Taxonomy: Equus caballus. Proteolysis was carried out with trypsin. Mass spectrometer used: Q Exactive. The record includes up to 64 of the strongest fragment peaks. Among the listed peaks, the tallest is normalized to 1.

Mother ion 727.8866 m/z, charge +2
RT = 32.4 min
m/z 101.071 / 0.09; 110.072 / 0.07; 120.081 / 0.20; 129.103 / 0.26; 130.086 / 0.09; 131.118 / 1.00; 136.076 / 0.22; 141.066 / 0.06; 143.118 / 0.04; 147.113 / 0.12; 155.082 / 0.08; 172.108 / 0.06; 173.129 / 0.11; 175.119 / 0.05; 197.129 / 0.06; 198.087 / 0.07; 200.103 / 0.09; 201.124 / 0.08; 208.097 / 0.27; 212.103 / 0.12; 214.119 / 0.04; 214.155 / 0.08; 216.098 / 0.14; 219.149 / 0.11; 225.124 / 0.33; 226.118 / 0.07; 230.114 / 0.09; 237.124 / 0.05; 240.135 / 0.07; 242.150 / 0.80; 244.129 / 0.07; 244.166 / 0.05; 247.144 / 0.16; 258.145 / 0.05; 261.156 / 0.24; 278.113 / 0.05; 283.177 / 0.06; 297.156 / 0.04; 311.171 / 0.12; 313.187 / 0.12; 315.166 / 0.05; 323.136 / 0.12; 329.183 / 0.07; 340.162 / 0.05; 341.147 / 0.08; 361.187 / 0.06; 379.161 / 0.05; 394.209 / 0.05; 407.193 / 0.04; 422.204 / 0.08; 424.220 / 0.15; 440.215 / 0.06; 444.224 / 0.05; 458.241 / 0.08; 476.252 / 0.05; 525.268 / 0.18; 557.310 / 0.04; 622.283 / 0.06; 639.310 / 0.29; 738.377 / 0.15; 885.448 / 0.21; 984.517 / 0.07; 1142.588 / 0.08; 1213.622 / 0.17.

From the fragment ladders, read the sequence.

The precursor appears at m/z 727.8866 with charge 2+; its neutral mass is 1453.759 Da.

y ladder, starting at 19.018 for water plus a proton, read from the C-terminus:
y1 147.113: +128.095 = K
y2 261.156: +114.043 = N
y3 424.220: +163.064 = Y
y4 525.268: +101.048 = T
y5 639.310: +114.042 = N
y6 738.377: +99.067 = V
y7 885.448: +147.071 = F
y8 984.517: +99.069 = V
y10 1142.588: +158.071 = possibly A + S, or G + T
y11 1213.622: +71.034 = A
From the last y ion to the intact peptide (MH+): 241.14 = possibly L/I + Q

b-ion series, N-terminus onward, starting at 1.007 (a proton):
b2 242.150: +241.143 = possibly L/I + Q
b3 313.187: +71.037 = A

These steps get as far as {241.143}A{158.071}VFVNTYNK, leaving the gaps open.

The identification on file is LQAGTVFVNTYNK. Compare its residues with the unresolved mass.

LQ accounts for the 241.143 gap (calc. 241.143).
GT accounts for the 158.071 gap (calc. 158.069).
Total: 1453.757 Da calculated, 1453.759 Da from the precursor.

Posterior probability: 99%
Interpreted peaks:
101.07,immonium Q
120.08,immonium F
129.10,y1-H2O
130.09,y1-NH3
136.08,immonium Y
147.11,y1
172.11,int(QA-CO)
173.13,int(TV-CO)
198.09,int(NT-H2O)
200.10,int(QA)
201.12,int(TV)
212.10,int(AGT-H2O)
214.12,int(VN)
214.16,a2
216.10,int(NT)
219.15,int(VF-CO)
225.12,b2-NH3
230.11,int(AGT)
240.14,int(GTV-H2O)
242.15,b2
244.13,y2-NH3
247.14,int(VF)
258.15,int(GTV)
261.16,y2
278.11,int(YN)
297.16,int(VNT-H2O)
313.19,b3
315.17,int(VNT)
329.18,int(AGTV)
361.19,int(FVN)
379.16,int(NTY)
407.19,y3-NH3
424.22,y3
525.27,y4
622.28,y5-NH3
639.31,y5
738.38,y6
885.45,y7
984.52,y8
1142.59,y10
1213.62,y11